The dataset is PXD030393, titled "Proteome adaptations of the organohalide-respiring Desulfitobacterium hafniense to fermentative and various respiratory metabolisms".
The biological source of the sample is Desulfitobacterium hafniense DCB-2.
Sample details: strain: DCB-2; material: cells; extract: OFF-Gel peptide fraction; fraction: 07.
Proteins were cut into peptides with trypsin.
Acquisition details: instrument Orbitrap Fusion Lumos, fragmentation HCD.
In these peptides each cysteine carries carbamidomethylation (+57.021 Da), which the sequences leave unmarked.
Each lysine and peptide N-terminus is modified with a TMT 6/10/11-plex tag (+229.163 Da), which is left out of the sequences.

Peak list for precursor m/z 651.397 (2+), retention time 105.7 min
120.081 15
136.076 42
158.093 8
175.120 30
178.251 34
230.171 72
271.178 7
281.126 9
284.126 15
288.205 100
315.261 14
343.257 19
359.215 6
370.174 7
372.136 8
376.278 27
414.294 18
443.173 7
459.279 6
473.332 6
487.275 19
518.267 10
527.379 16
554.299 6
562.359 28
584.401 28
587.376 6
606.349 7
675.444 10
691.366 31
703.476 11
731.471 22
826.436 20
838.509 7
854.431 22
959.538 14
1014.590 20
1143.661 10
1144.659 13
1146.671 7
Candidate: LALGFPADLR
Match probability: 99%
Close rivals: n/a
Mods: only the fixed ones | Elemental formula: C58[13C]4H101N14[15N]O15 | Backbone bonds with an ion: 7 of 9 | Source protein: Riboflavin biosynthesis protein RibBA (ribBA, B8FXB5) | Position in protein: 323-332 | Organism: Desulfitobacterium hafniense | Neutral mass: 1300.779 Da | Termini: one end was not made by the enzyme | Residues the ladder does not order: P6-D8
Fragment assignments: 288.205 y2; 230.171 whole tag; 175.120 y1; 584.401 b4; 731.471 b5; 1014.590 b8; 343.257 b1; 414.294 b2; 527.379 b3; 284.126 int(PAD); 120.081 immonium F; 959.538 y9; 315.261 a1; 703.476 a5; 158.093 y1-NH3; 271.178 y2-NH3; 554.299 y5-NH3